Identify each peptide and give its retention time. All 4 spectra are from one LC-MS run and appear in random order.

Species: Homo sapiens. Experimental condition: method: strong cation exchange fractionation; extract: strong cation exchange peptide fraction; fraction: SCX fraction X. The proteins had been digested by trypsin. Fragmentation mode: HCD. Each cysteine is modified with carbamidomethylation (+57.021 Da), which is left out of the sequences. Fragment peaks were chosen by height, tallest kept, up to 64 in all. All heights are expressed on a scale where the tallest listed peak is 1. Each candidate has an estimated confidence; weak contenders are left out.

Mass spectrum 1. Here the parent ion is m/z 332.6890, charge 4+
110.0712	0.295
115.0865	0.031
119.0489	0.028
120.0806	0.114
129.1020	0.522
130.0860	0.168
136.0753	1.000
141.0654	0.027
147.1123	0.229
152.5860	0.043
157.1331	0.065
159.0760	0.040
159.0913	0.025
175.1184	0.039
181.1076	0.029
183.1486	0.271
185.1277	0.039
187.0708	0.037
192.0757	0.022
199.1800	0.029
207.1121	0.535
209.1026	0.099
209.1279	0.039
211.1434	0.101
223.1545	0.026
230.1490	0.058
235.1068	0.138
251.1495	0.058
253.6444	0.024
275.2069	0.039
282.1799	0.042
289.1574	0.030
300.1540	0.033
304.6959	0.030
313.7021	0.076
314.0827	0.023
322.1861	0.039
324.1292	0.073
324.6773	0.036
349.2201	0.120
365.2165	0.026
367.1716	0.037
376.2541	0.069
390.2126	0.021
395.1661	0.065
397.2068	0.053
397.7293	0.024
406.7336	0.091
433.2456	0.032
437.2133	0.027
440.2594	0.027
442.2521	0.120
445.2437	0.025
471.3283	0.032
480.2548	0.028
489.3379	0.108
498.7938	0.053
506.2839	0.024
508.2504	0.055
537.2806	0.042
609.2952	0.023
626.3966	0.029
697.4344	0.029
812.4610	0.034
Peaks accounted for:
147.1123 → y1
275.2069 → y2
376.2541 → y3
489.3379 → y4
626.3966 → y5
313.7021 → y5²⁺
697.4344 → y6
349.2201 → y6²⁺
812.4610 → y7
406.7336 → y7²⁺
442.2521 → y8²⁺
498.7938 → y9²⁺
365.2165 → y10³⁺
235.1068 → b2
445.2437 → b4
129.1020 → y1-H2O
130.0860 → y1-NH3
471.3283 → y4-H2O
304.6959 → y5-H2O²⁺
397.7293 → y7-H2O²⁺
433.2456 → y8-H2O²⁺
207.1121 → a2
157.1331 → int LA-CO
159.0760 → int AD-CO
181.1076 → int AH-CO
183.1486 → int PL-CO
185.1277 → int LA
187.0708 → int AD
209.1026 → int AH
211.1434 → int PL
223.1545 → int HL-CO
230.1490 → int TK
251.1495 → int HL
282.1799 → int PLA
300.1540 → int LAD
322.1861 → int AHL
324.1292 → int DAH
395.1661 → int ADAH
397.2068 → int PLAD
437.2133 → int DAHL
110.0712 → immonium H
136.0753 → immonium Y
Sequences that fit: {"AYPLADAHLTKK": "99%"}
Retention time: 33.8 min

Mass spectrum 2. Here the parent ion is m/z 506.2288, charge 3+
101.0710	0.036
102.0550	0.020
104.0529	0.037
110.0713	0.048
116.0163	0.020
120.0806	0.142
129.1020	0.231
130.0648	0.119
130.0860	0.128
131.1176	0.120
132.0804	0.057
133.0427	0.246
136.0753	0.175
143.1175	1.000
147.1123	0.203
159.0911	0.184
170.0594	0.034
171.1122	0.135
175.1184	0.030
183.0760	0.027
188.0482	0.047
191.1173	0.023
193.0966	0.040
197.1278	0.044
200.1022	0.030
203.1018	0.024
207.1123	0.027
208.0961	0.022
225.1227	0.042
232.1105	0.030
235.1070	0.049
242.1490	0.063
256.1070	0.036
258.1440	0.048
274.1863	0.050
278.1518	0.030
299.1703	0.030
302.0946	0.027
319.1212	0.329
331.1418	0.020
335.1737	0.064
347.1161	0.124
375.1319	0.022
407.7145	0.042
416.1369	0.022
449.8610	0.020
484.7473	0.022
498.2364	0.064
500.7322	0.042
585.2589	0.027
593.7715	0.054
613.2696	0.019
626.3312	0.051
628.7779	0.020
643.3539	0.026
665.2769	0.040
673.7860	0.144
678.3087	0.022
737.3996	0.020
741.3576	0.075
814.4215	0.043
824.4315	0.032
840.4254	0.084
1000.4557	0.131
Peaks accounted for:
147.1123 → y1
278.1518 → y2
335.1737 → y3
498.2364 → y4
626.3312 → y5
741.3576 → y6
840.4254 → y7
1000.4557 → y8
500.7322 → y8²⁺
593.7715 → y9²⁺
673.7860 → y10²⁺
171.1122 → b2
331.1418 → b3
129.1020 → y1-H2O
130.0860 → y1-NH3
585.2589 → y9-NH3²⁺
665.2769 → y10-NH3²⁺
143.1175 → a2
319.1212 → int CW-CO
347.1161 → int CW
375.1319 → int CVD
104.0529 → immonium M
133.0427 → immonium C(cam)
136.0753 → immonium Y
159.0911 → immonium W
Sequences that fit: {"GICWCVDKYGMK": "99%"}
Retention time: 73.4 min

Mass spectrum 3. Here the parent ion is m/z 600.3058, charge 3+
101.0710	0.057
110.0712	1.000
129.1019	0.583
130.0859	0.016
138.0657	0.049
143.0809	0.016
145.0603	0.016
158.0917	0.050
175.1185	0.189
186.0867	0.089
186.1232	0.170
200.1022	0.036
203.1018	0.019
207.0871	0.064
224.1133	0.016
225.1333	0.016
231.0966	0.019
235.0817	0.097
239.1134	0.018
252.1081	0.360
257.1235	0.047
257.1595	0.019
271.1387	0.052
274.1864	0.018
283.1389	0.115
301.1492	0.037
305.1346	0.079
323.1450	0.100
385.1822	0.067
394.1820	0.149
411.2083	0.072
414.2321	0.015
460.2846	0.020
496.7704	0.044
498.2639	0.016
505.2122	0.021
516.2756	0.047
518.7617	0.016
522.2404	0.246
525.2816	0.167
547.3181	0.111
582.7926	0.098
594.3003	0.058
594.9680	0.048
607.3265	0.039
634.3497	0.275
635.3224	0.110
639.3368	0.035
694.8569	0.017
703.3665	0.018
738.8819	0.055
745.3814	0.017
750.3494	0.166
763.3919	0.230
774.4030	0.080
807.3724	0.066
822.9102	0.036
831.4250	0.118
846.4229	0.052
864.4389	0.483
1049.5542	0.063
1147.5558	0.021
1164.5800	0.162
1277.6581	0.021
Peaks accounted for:
175.1185 → y1
274.1864 → y2
460.2846 → y4
547.3181 → y5
634.3497 → y6
763.3919 → y7
864.4389 → y8
496.7704 → y9²⁺
1049.5542 → y10
525.2816 → y10²⁺
1164.5800 → y11
582.7926 → y11²⁺
1277.6581 → y12
639.3368 → y12²⁺
703.3665 → y13²⁺
738.8819 → y14²⁺
774.4030 → y15²⁺
831.4250 → y16²⁺
252.1081 → b2
323.1450 → b3
394.1820 → b4
522.2404 → b5
635.3224 → b6
750.3494 → b7
807.3724 → b8
518.7617 → b10²⁺
158.0917 → y1-NH3
257.1595 → y2-NH3
745.3814 → y7-H2O
846.4229 → y8-H2O
516.2756 → y10-H2O²⁺
694.8569 → y13-NH3²⁺
822.9102 → y16-NH3²⁺
235.0817 → b2-NH3
305.1346 → b3-H2O
505.2122 → b5-NH3
1147.5558 → b11-H2O
224.1133 → a2
607.3265 → a6
594.3003 → prec-H2O³⁺
143.0809 → int AA
186.0867 → int NA
186.1232 → int GK
200.1022 → int AQ
203.1018 → int TE-CO
231.0966 → int TE
257.1235 → int NAA
271.1387 → int AAQ
301.1492 → int N(+0.98)GK
385.1822 → int NAAQ
414.2321 → int IN(+0.98)GK
101.0710 → immonium Q
110.0712 → immonium H
Sequences that fit: {"HNAAQIN(+0.98)GKTESSSVVR": "99%"}
Retention time: 22.5 min

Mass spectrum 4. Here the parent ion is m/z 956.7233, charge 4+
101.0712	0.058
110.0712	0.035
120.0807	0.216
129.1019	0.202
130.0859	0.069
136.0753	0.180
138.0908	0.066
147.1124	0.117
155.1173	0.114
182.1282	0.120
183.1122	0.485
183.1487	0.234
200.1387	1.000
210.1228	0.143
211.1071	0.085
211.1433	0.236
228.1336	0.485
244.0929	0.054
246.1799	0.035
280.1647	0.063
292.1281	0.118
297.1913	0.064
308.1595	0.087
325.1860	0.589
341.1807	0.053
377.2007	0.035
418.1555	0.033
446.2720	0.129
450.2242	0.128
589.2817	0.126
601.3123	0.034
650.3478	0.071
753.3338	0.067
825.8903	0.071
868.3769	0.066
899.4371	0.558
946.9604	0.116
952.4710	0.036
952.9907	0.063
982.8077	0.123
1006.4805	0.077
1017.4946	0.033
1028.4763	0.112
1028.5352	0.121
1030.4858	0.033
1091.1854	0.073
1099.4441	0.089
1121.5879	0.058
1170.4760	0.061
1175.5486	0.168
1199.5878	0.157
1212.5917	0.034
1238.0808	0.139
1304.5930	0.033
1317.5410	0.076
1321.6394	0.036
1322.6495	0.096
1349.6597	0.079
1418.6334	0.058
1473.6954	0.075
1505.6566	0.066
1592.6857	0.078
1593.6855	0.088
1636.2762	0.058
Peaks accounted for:
147.1124 → y1
246.1799 → y2
601.3123 → y5
899.4371 → y8
450.2242 → y8²⁺
1028.4763 → y9
1175.5486 → y10
1304.5930 → y11
1418.6334 → y12
1505.6566 → y13
753.3338 → y13²⁺
1592.6857 → y14
1030.4858 → y19²⁺
1238.0808 → y23²⁺
1473.6954 → y27²⁺
982.8077 → y27³⁺
1636.2762 → y30²⁺
1091.1854 → y30³⁺
228.1336 → b2
325.1860 → b3
129.1019 → y1-H2O
130.0859 → y1-NH3
210.1228 → b2-H2O
211.1071 → b2-NH3
308.1595 → b3-NH3
101.0712 → a1
200.1387 → a2
297.1913 → a3
183.1487 → int PL-CO
211.1433 → int PL
244.0929 → int NE
418.1555 → int SSNE
650.3478 → int PLNPDL
110.0712 → immonium H
120.0807 → immonium F
1593.6855 → y14 iso1
Sequences that fit: {"QVPLNPDLNQTKPGNFPSLAVSSNEFEPSNSHMVK with an M+1 precursor": "85%"}
Retention time: 112.4 min